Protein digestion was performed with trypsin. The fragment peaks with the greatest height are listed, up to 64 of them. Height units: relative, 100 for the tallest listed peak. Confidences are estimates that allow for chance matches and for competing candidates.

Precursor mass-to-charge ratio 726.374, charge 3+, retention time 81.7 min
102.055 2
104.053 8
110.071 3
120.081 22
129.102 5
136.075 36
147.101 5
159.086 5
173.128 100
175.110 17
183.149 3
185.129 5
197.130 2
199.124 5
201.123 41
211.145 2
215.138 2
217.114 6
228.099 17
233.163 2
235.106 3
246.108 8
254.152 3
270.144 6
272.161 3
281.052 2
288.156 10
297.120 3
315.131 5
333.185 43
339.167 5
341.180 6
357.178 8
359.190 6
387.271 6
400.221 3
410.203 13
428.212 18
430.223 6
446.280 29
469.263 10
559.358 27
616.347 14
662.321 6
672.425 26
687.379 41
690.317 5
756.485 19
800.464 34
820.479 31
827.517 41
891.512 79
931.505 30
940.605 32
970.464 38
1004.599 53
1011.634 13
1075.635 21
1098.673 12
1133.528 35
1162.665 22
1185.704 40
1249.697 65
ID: SFVDHEALAYLMLANDLVR (high, 90%)
Modifications: none
Chemical formula: C98H153N25O29S
Calculated monoisotopic mass: 2176.0987 Da
Share of listed intensity explained: 23%
Neutral mass: 2176.100 Da
Labelled peaks: 687.379 (y6), 970.464 (b9), 136.075 (Imm-Y), 1133.528 (b10), 800.464 (y7), 931.505 (y8), 120.081 (Imm-F), 616.347 (y5), 104.053 (Imm-M), 387.271 (y3), 110.071 (Imm-H), 235.106 (b2), 102.055 (Imm-E)